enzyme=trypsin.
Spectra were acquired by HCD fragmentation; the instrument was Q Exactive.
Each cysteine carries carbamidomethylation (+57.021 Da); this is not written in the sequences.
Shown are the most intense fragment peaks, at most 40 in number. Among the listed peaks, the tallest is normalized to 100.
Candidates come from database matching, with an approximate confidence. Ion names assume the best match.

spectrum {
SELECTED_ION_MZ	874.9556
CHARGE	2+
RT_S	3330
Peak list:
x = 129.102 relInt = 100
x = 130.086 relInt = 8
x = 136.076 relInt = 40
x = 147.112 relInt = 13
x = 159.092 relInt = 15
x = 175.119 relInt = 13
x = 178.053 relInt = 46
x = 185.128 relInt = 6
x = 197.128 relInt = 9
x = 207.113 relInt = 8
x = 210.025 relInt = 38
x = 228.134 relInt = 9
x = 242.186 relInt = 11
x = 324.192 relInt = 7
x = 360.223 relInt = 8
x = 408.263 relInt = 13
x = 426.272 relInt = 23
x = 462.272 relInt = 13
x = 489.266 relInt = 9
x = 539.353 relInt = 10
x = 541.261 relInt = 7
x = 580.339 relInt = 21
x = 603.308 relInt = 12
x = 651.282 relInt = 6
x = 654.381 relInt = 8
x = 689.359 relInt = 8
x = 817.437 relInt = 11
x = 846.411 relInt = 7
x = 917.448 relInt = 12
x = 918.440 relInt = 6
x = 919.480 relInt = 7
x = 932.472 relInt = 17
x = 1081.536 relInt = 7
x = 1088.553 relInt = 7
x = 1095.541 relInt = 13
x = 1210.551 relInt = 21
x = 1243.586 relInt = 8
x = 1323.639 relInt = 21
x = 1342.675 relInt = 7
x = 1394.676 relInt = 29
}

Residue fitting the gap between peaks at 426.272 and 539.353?
Gap: 113.081 | Match: leucine or isoleucine (L/I) | Residue mass: 113.084

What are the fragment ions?
129.102 y1-H2O; 130.086 y1-NH3; 136.076 imm Y; 147.112 y1; 185.128 int. AL; 228.134 int. LN; 242.186 int. LK; 360.223 y3; 408.263 b4-H2O; 426.272 b4; 489.266 y4; 539.353 b5; 603.308 y5; 654.381 b6; 817.437 b7; 932.472 b8; 1210.551 y10; 1323.639 y11; 1394.676 y12

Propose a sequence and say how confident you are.
1. (+42.01)-ALKALDYDTLNENVK | 95%

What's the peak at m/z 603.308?
m/z 603.308: y5, the last 5 residues (NENVK), charge 1+.

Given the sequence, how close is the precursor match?
The expected m/z is 874.9569, making the error -1.5 ppm.